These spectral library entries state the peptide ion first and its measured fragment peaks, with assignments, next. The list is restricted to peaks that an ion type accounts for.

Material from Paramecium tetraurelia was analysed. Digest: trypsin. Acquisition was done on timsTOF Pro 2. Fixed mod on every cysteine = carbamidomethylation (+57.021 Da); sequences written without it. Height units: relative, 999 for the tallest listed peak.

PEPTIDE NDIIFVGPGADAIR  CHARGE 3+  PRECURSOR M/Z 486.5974
```text
<mz>602.329</mz><i>999</i> = y6
<mz>756.397</mz><i>506</i> = y8
<mz>350.193</mz><i>438</i> = y7^2
<mz>699.381</mz><i>208</i> = y7
<mz>343.162</mz><i>173</i> = b3
<mz>359.239</mz><i>165</i> = y3
<mz>474.266</mz><i>151</i> = y4
<mz>120.081</mz><i>151</i> = immonium F
<mz>456.241</mz><i>134</i> = b4
<mz>230.077</mz><i>132</i> = b2
```
Confidence in the match: 99%